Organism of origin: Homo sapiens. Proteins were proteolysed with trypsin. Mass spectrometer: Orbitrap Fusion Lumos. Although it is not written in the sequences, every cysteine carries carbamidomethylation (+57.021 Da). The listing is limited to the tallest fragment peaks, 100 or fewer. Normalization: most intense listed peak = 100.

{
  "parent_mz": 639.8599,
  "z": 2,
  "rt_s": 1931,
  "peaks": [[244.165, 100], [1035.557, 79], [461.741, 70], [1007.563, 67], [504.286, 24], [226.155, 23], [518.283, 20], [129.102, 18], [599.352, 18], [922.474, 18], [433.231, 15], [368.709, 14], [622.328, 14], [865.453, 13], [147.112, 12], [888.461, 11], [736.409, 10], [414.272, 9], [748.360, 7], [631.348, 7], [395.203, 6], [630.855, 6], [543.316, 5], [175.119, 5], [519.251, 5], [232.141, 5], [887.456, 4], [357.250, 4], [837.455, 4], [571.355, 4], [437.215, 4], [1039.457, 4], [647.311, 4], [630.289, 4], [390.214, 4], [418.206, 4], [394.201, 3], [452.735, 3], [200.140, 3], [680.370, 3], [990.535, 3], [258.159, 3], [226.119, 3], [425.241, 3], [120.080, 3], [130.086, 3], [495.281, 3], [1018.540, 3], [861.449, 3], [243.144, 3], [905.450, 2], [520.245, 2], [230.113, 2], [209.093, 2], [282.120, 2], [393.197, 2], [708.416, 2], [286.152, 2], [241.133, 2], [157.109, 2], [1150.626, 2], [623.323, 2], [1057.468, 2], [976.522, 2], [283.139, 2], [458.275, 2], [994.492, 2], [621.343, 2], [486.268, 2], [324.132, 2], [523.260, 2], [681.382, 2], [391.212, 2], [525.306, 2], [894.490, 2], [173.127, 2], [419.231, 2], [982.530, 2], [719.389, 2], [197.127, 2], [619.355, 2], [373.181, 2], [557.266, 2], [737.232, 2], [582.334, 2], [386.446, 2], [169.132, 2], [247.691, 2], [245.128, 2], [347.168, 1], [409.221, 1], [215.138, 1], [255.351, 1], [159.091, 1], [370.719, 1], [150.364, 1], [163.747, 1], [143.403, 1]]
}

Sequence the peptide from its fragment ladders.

Precursor at m/z 639.8599 and 2+, hence neutral mass 1277.705 Da.

In the y series, reading runs from the C-terminus and begins at water plus a proton (19.018):
y1 147.112: +128.094 = K
y2 244.165: +97.053 = P
y3 357.250: +113.085 = L/I
y4 414.272: +57.022 = G
y5 543.316: +129.044 = E
y6 680.370: +137.054 = H
MH+ - last y ion: 598.34 = a stretch that the mass alone does not identify

b series, read from the N-terminus, starting from a proton (1.007):
b2 286.152: +285.145 = possibly E + R, or V + W (order not shown)
b3 373.181: +87.029 = S
b4 486.268: +113.087 = L/I
b5 599.352: +113.084 = L/I
b6 736.409: +137.057 = H
b7 865.453: +129.044 = E
b8 922.474: +57.021 = G
b9 1035.557: +113.083 = L/I
What remains between the final b ion and the whole peptide (MH+, less water)? 225.14 = possibly K + P (order not shown)

So far the sequence reads <gap 285.145>SLLHEGLPK, with masses in place of the unread parts. L stands for leucine or isoleucine, which have the same mass.

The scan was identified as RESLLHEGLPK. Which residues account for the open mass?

285.145 = RE (calculated 285.144)
The peptide's calculated mass is 1277.709 Da.

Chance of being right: 0.99
Assigned peaks:
147.11  y1 +K
244.17  y2 +P
357.25  y3 +L
414.27  y4 +G
543.32  y5 +E
680.37  y6 +H
286.15  b2 +RE
373.18  b3 +S
486.27  b4 +L
599.35  b5 +L
736.41  b6 +H
368.71  b6^2
865.45  b7 +E
433.23  b7^2
922.47  b8 +G
461.74  b8^2
1035.56  b9 +L
518.28  b9^2
129.10  y1-18
130.09  y1-17
226.16  y2-18
525.31  y5-18
719.39  b6-17
905.45  b8-17
452.74  b8-18^2
1018.54  b9-17
258.16  a2
458.28  a4
571.36  a5
708.42  a6
837.46  a7
1007.56  a9
630.86  precursor-18^2
631.35  precursor-17^2
324.13  internal HEG
437.22  internal LHEG